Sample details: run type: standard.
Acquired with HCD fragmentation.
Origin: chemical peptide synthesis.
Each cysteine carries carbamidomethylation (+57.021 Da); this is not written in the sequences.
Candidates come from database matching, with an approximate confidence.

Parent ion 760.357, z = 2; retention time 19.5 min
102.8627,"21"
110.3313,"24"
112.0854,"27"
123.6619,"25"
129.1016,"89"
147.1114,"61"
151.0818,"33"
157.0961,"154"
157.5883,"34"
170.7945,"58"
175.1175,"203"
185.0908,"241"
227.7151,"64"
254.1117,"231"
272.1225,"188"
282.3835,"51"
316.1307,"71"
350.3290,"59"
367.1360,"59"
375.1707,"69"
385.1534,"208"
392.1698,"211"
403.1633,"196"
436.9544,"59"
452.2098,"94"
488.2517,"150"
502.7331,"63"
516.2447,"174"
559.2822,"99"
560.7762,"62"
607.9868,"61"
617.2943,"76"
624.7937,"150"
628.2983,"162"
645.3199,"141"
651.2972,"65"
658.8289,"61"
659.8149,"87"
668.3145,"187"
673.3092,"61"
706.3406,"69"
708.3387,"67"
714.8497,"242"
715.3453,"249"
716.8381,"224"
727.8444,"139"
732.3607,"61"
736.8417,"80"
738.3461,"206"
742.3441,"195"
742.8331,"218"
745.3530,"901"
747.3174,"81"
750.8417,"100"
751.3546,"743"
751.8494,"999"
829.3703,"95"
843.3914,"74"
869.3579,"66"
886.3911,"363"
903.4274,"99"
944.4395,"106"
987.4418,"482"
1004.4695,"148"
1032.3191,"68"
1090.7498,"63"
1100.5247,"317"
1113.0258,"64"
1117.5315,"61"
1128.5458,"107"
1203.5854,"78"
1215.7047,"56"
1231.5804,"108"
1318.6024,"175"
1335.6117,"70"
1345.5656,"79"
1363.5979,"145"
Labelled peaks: 175.1175 -> y1 +R, 392.1698 -> y3 +GC, 645.3199 -> y5 +PR, 732.3607 -> y6 +S, 903.4274 -> y8 +GN, 452.2098 -> y8++, 1004.4695 -> y9 +T, 502.7331 -> y9++, 1117.5315 -> y10 +L, 559.2822 -> y10++, 624.7937 -> y11++ +M, 1335.6117 -> y12 +S, 668.3145 -> y12++, 716.8381 -> y13++ +P, 185.0908 -> b2 +SP, 272.1225 -> b3 +S, 403.1633 -> b4 +M, 516.2447 -> b5 +L, 617.2943 -> b6 +T, 1128.5458 -> b11, 1345.5656 -> b13 +GC, 673.3092 -> b13++, 628.2983 -> y5-NH3, 829.3703 -> y7-NH3, 886.3911 -> y8-NH3, 987.4418 -> y9-NH3, 1100.5247 -> y10-NH3, 1231.5804 -> y11-NH3, 1318.6024 -> y12-NH3, 659.8149 -> y12-NH3++, 708.3387 -> y13-NH3++, 254.1117 -> b3-H2O, 385.1534 -> b4-H2O, 157.0961 -> a2, 375.1707 -> a4, 488.2517 -> a5, 751.3546 -> precursor-H2O++, 751.8494 -> precursor-NH3++, 316.1307 -> internal PSM, 112.0854 -> immonium R-NH3
Top candidate: SPSMLTGNSPRGCR
Certainty: almost certain, 99%
Chemical formula: C59H102N22O21S2 | Monoisotopic mass: 1518.7031 Da | Share of listed intensity explained: 65%